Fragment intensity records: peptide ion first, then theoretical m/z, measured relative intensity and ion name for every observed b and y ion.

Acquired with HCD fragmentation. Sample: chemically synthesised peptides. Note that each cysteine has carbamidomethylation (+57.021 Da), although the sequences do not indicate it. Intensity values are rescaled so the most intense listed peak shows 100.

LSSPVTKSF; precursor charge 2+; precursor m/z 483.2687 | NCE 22
166.086 9 y1
201.123 32 b2
253.118 6 y2
288.155 6 b3
339.695 48 y6++
381.213 5 y3
383.211 100 y7++
385.208 2 b4
400.729 3 b8++
426.727 3 y8++
482.261 11 y4
581.329 8 y5
678.382 52 y6
713.419 2 b7
765.414 35 y7
800.451 5 b8
852.446 17 y8

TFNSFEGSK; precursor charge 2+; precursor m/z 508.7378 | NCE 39
147.113 35 y1
234.145 31 y2
249.123 33 b2
291.166 100 y3
363.166 2 b3
420.209 50 y4
567.277 33 y5
654.309 44 y6
768.352 69 y7
915.421 5 y8

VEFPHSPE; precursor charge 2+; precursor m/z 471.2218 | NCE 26
229.118 100 b2
245.113 49 y2
332.145 16 y3
357.166 16 y6++
469.204 41 y4
566.257 43 y5
713.325 78 y6
842.368 16 y7

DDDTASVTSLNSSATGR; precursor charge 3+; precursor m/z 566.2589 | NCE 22
175.119 12 y1
231.061 12 b2
232.140 9 y2
289.648 9 y6++
333.188 28 y3
346.670 31 y7++
404.225 69 y4
491.257 75 y5
497.252 9 y10++
578.289 81 y6
692.332 100 y7
892.353 22 b9
1005.437 9 b10

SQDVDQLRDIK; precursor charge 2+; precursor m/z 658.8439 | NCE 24
147.113 29 y1
216.098 29 b2
260.197 86 y2
331.125 14 b3
772.468 29 y6
887.495 29 y7
1057.491 100 b9
1101.590 29 y9
1170.575 29 b10

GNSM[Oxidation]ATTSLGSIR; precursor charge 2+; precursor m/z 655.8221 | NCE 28
172.072 11 b2
175.119 11 y1
259.104 12 b3
288.203 7 y2
375.235 11 y3
406.139 8 b4
432.257 49 y4
477.176 10 b5
526.774 11 y10++
545.341 22 y5
570.290 24 y11++
578.224 4 b6
627.311 2 y12++
632.373 50 y6
679.272 2 b7
733.420 76 y7
834.468 100 y8
905.505 95 y9
1052.541 14 y10
1139.573 7 y11

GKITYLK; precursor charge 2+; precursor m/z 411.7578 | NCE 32
147.113 77 y1
186.124 100 b2
260.197 86 y2
299.208 29 b3
383.247 10 y6++
400.255 7 b4
423.260 50 y3
524.308 70 y4
563.319 14 b5
637.392 100 y5
676.403 4 b6
765.487 2 y6

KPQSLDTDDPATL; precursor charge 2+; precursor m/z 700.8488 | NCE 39
132.102 29 y1
226.155 21 b2
233.150 78 y2
304.187 2 y3
354.214 19 b3
401.239 11 y4
441.246 9 b4
443.219 3 b8++
500.733 3 b9++
554.330 20 b5
669.357 29 b6
770.404 9 b7
885.431 24 b8
1000.458 100 b9
1168.548 10 b11

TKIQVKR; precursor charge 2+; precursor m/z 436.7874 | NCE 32
175.119 31 y1
230.150 21 b2
303.214 6 y2
322.216 4 y5++
343.234 10 b3
386.264 15 y6++
402.282 11 y3
530.341 50 y4
643.425 100 y5
771.520 3 y6

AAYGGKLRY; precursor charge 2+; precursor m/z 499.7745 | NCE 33
143.081 13 b2
182.081 3 y1
306.145 2 b3
318.695 5 y5++
338.182 4 y2
347.206 37 y6++
409.238 2 b8++
428.737 79 y7++
451.266 11 y3
464.256 27 y8++
579.361 5 y4
636.383 22 y5
693.404 100 y6
856.468 45 y7
927.505 4 y8

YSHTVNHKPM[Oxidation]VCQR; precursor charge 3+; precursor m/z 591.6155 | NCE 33
175.119 5 y1
251.103 6 b2
303.178 3 y2
388.162 14 b3
403.686 59 y6++
463.208 7 y3
467.733 19 y7++
484.241 32 b8++
489.209 7 b4
536.263 8 y8++
562.277 12 y4
588.278 3 b5
593.284 13 y9++
642.819 18 y10++
693.342 35 y11++
702.321 4 b6
709.312 3 y5
761.872 7 y12++
805.388 4 y13++
806.365 100 y6
839.379 7 b7
934.460 5 y7
967.474 7 b8

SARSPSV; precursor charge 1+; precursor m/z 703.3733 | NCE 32
159.076 6 b2
205.118 9 y2
302.171 98 y3
315.178 100 b3
389.203 32 y4
402.210 72 b4
545.304 9 y5
586.294 16 b6
616.341 2 y6

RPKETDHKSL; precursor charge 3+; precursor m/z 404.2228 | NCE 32
110.071 80 Imm-H
132.102 100 y1
219.134 51 y2
242.648 13 y4++
254.161 93 b2
256.153 24 b4++
347.229 33 y3
382.256 61 b3
432.720 75 b7++
479.254 17 y8++
484.288 23 y4
496.767 90 b8++
511.299 22 b4
540.283 32 b9++
599.315 13 y5
700.362 13 y6
727.373 73 b6
864.432 34 b7

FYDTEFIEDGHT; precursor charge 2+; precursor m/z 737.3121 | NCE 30
257.124 33 y2
311.139 54 b2
314.146 36 y3
426.166 47 b3
429.173 49 y4
527.214 13 b4
558.215 60 y5
656.256 11 b5
671.299 58 y6
803.325 4 b6
818.368 77 y7
947.411 34 y8
1045.451 5 b8
1048.458 46 y9
1163.485 100 y10
1326.548 17 y11